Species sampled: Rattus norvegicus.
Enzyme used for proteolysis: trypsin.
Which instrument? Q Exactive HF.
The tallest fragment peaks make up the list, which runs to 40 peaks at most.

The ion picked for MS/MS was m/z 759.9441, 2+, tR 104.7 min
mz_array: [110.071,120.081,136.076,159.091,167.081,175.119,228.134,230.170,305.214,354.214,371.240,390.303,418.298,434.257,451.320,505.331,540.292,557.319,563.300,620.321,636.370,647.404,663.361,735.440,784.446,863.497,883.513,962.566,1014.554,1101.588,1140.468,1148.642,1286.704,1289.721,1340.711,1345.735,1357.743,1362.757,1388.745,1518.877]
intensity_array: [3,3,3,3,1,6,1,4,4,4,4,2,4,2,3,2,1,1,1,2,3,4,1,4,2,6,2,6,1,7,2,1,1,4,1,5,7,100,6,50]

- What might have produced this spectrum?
  [TMTpro]-LSMVQVWPVR (99%)

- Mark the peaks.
  175.119 [y1], 371.240 [y3], 557.319 [y4], 784.446 [y6], 883.513 [y7], 1014.554 [y8], 1101.588 [y9], 418.298 [b1], 505.331 [b2], 636.370 [b3], 735.440 [b4], 863.497 [b5], 962.566 [b6], 1148.642 [b7], 354.214 [y3-NH3], 540.292 [y4-NH3], 390.303 [a1], 1518.877 [precursor], 159.091 [Imm-W], 305.214 [cleaved tag]

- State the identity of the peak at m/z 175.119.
  The m/z 175.119 peak is y1, meaning the last residue (R), charge 1+.

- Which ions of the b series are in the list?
  b1, b2, b3, b4, b5, b6 and b7.